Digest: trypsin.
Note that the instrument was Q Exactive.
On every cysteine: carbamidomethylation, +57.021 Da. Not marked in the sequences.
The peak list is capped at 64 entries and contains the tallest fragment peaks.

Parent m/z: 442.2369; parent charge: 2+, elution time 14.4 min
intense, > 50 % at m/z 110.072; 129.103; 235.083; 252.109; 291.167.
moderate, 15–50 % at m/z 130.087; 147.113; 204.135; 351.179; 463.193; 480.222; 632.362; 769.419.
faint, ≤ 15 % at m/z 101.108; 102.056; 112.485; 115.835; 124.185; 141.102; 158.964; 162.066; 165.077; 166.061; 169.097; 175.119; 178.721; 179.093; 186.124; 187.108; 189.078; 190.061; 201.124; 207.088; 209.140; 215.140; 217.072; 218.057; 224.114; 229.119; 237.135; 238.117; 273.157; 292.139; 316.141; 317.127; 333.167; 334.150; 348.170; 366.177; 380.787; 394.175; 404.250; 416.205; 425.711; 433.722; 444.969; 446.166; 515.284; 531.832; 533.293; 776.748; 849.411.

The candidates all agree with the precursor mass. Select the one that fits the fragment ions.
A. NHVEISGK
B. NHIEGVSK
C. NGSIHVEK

A = NHVEISGK.

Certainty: 99%
Fragment assignments: y1 (147.113); y2 (204.135); y3 (291.167); y4 (404.250); y5 (533.293); y6 (632.362); y7 (769.419); b2 (252.109); b3 (351.179); b4 (480.222); y1-H2O (129.103); y1-NH3 (130.087); y2-H2O (186.124); y2-NH3 (187.108); y3-H2O (273.157); y5-H2O (515.284); b2-NH3 (235.083); b3-H2O (333.167); b3-NH3 (334.150); b4-NH3 (463.193); a2 (224.114); parent-NH3 2+ (433.722); int(IS) (201.124); int(HV-CO) (209.140); int(VE) (229.119); int(HV) (237.135); int(HVE-H2O) (348.170); int(HVE) (366.177); Imm-K (101.108); Imm-E (102.056); Imm-H (110.072)